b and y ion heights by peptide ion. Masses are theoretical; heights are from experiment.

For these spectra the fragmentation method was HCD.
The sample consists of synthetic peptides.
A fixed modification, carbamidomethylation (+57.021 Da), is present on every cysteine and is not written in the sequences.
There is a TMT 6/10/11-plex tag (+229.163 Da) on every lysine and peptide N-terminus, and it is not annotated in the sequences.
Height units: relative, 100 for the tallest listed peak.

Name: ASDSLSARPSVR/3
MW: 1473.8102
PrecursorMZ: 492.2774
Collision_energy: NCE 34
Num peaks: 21
175.119 31 y1
229.640 4 y4++
274.187 1 y2
301.207 2 b1
307.690 1 y5++
343.209 3 y6++
361.219 1 y3
388.239 2 b2
443.267 2 y8++
458.272 31 y4
486.783 100 y9++
503.266 49 b3
509.280 15 b8++
544.296 2 y10++
587.812 7 y11++
590.298 27 b4
601.322 9 b10++
650.857 18 b11++
703.382 8 b5
790.414 3 b6
861.452 1 b7

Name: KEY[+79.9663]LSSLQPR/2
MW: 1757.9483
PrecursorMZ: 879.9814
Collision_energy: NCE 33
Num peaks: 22
175.119 15 y1
272.172 100 y2
400.230 30 y3
513.314 13 y4
580.312 2 b5++
587.428 30 b1
600.346 11 y5
623.828 4 b6++
680.370 7 b7++
687.378 8 y6
716.471 14 b2
744.399 48 b8++
792.926 10 b9++
800.462 5 y7
959.500 3 b3
1043.492 7 y8
1072.584 3 b4
1159.616 1 b5
1172.535 6 y9
1359.733 4 b7
1487.791 11 b8
1584.844 2 b9

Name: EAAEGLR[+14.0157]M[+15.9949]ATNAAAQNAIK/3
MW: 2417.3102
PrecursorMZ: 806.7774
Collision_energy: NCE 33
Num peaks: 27
359.213 30 b1
376.276 100 y1
430.250 14 b2
485.780 8 b7++
489.360 47 y2
501.287 9 b3
559.297 6 b8++
560.397 35 y3
630.330 24 b4
674.440 45 y4
687.351 12 b5
702.361 11 b11++
737.880 14 b12++
773.398 21 b13++
800.435 26 b6
802.498 26 y5
808.917 20 b14++
872.946 19 b15++
873.536 20 y6
895.001 11 y15++
929.968 20 b16++
944.573 16 y7
965.486 29 b17++
1015.610 8 y8
1022.028 18 b18++
1030.560 12 y18++
1129.653 6 y9

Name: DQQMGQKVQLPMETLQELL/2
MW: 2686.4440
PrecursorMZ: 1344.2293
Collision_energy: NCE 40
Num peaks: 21
132.102 1 y1
245.186 3 y2
345.197 24 b1
473.256 12 b2
601.314 20 b3
732.355 10 b4
751.414 100 b9++
789.376 5 b5
807.956 65 b10++
856.482 6 b11++
917.435 11 b6
922.002 13 b12++
986.523 21 b13++
1037.047 13 b14++
1093.589 5 b15++
1157.619 6 b16++
1222.140 3 b17++
1274.693 13 b7
1373.761 9 b8
1501.820 14 b9
1614.904 5 b10

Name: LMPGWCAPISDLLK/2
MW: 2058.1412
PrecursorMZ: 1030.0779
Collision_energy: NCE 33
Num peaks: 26
343.254 62 b1
376.276 34 y1
474.295 100 b2
489.360 13 y2
571.348 2 b3
602.444 31 y3
628.369 6 b4
717.471 5 y4
793.434 15 y12++
804.503 11 y5
814.448 10 b5
858.954 11 y13++
917.587 1 y6
974.479 10 b6
1014.640 35 y7
1045.516 14 b7
1085.677 10 y8
1245.707 8 y9
1255.653 2 b9
1342.685 1 b10
1457.712 6 b11
1488.808 2 y11
1570.796 1 b12
1585.861 19 y12
1683.880 2 b13
1716.901 2 y13

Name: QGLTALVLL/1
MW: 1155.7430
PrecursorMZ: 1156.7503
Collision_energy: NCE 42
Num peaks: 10
245.186 3 y2
344.254 2 y3
358.229 81 b1
415.250 100 b2
457.338 1 y4
528.334 81 b3
629.382 93 b4
700.419 57 b5
813.503 16 b6
912.572 2 b7

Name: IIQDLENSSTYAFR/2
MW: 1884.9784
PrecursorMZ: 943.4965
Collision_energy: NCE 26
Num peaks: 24
175.119 24 y1
322.187 5 y2
343.254 89 b1
393.224 8 y3
456.338 51 b2
556.288 5 y4
584.397 29 b3
657.336 6 y5
699.424 100 b4
744.367 6 y6
812.508 15 b5
831.400 10 y7
941.551 26 b6
945.442 25 y8
1055.593 9 b7
1074.485 16 y9
1187.569 75 y10
1229.657 5 b9
1302.596 22 y11
1330.705 6 b10
1430.655 36 y12
1493.769 6 b11
1543.739 54 y13
1711.874 9 b13

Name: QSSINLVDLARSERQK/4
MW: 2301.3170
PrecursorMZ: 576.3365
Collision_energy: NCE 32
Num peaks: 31
330.721 20 y3++
358.229 7 b1
376.276 15 y1
395.243 1 y4++
406.249 100 y8+++
438.759 3 y5++
444.591 6 y9+++
445.261 6 b2
477.614 2 y10+++
504.334 11 y2
515.309 4 y11+++
532.293 25 b3
552.328 3 y7++
553.323 4 y12+++
591.018 6 y13+++
608.870 12 y8++
620.028 3 y14+++
643.023 6 b15+++
645.377 25 b4
649.039 75 y15+++
666.383 22 y9++
713.914 3 b11++
715.917 17 y10++
757.430 4 b12++
759.420 45 b5
772.460 6 y11++
821.952 22 b13++
829.481 8 y12++
872.504 18 b6
973.055 10 y15++
1086.599 24 b8